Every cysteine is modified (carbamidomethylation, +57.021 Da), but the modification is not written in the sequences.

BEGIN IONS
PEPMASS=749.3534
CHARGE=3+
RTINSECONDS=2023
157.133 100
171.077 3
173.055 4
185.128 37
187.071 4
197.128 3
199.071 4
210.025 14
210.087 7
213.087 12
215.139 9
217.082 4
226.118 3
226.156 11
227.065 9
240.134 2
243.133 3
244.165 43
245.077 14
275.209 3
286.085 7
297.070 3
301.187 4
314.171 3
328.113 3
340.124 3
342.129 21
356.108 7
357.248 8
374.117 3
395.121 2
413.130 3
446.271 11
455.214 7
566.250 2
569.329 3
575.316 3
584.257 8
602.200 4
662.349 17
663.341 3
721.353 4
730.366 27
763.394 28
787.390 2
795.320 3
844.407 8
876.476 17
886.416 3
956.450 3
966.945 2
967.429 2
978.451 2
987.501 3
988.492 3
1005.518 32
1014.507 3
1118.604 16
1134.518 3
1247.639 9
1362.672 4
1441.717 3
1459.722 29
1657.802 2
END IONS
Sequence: AIEDEGGNPDEIEITSEGNKK via the M+1 peak
Estimated confidence: very likely, 90%
Close rivals: none
Chemical formula: C92H149N25O40 | Calculated monoisotopic mass: 2244.0394 Da | Cleavages seen: 15 of 20 | Organism: Homo sapiens | Residues the ladder does not order: A1-I2, D4-E5, G18-N19
Ion assignments: 157.133 [a2], 185.128 [b2], 187.071 [EG internal], 197.128 [IT-H2O internal], 199.071 [SE-H2O internal], 213.087 [PD internal], 215.139 [IT internal], 217.082 [SE internal], 227.065 [ED-H2O internal], 243.133 [IE internal], 245.077 [ED internal], 275.209 [y2], 314.171 [b3], 342.129 [PDE internal], 356.108 [EDE-H2O internal], 374.117 [EDE internal], 446.271 [y4], 455.214 [PDEI internal], 575.316 [y5], 584.257 [PDEIE internal], 662.349 [y6], 721.353 [y13-H2O(2+)], 730.366 [y13(2+)], 763.394 [y7], 787.390 [y14(2+)], 844.407 [y16(2+)], 876.476 [y8], 987.501 [y9-H2O], 988.492 [y9-NH3], 1005.518 [y9], 1118.604 [y10], 1247.639 [y11], 1362.672 [y12], 1441.717 [y13-H2O], 1459.722 [y13]

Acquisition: The sample analysed here came from Homo sapiens. Conditions of this sample: clinical group: rheumatoid arthritis; material: CD8+ T cells; method: LC-MS/MS Q Exactive. Digestion was done with trypsin. Fragmentation mode: HCD.